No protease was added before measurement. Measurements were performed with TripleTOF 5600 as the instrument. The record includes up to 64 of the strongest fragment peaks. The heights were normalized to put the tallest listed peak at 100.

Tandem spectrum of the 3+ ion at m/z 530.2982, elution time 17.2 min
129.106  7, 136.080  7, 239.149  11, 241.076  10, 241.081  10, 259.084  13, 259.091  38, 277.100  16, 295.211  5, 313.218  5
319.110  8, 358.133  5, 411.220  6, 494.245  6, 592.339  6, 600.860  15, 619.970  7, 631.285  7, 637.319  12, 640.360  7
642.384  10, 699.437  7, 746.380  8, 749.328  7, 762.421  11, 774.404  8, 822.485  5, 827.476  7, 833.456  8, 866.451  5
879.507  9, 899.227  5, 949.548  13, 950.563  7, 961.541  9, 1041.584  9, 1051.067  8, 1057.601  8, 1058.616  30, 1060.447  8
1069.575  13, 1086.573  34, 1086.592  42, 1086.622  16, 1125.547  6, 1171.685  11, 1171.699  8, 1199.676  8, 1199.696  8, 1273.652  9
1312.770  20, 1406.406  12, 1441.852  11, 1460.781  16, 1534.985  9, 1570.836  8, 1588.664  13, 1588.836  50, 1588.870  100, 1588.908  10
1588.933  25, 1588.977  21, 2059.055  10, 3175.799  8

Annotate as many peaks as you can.
259.091,y2-H2O
277.100,y2
295.211,b3-H2O
313.218,b3
642.384,b6
762.421,b7-NH3
833.456,b8-NH3
949.548,b9
1058.616,a10
1069.575,b10-NH3
1086.592,b10
1171.699,a11
1199.696,b11
1312.770,b12
1460.781,y13
1588.870,precursor

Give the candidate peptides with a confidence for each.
{"KAISLEHAVHIIEE": "confident"}

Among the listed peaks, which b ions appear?
b3, b6, b9, b10, b11 and b12.

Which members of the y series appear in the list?
y2 and y13.

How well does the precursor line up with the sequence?
The expected m/z is 530.2946, making the error +6.7 ppm.